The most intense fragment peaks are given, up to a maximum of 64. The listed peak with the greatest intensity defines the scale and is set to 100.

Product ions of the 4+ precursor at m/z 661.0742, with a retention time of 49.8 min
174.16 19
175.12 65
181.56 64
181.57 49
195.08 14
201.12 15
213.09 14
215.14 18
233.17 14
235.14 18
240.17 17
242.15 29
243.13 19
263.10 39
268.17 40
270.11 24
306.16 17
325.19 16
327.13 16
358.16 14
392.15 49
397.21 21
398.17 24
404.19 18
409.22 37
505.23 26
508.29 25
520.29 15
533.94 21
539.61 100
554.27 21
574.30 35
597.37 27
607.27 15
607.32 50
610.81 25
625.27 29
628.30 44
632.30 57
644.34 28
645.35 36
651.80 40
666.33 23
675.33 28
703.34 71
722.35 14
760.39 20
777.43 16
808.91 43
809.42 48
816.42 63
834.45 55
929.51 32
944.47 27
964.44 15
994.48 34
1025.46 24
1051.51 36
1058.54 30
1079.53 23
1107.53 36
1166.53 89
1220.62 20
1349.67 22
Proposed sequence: NPDAPK[Acetyl]GSTDPK[Acetyl]ELYNNAHVYAR
ID confidence: 75%
Other possibilities: something else (prob. 25%)
Neutral mass: 2640.268 Da
Identified fragments: y1 at 175.12, b2-NH3 at 195.08, PK[Acetyl]G internal at 325.19, b3 at 327.13, PK[Acetyl]E internal at 397.21, b4 at 398.17, y3 at 409.22, y4 at 508.29, y13+++ at 539.61, y9++ at 554.27, y10++ at 610.81, PK[Acetyl]GSTD internal at 628.30, y5 at 645.35, y11-H2O++ at 666.33, y11++ at 675.33, b7 at 722.35, y12++ at 760.39, y13++ at 808.91, y13++ isotope at 809.42, y8 at 944.47, b10 at 1025.46, y9 at 1107.53, y10 at 1220.62, y11 at 1349.67

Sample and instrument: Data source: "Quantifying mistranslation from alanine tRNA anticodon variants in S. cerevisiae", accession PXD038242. This sample is of Saccharomyces cerevisiae origin. The sample: material: cells; medium: medium lacking leucine and uracil. Proteolytic enzyme: trypsin. MS/MS on Orbitrap Eclipse, fragmentation by HCD.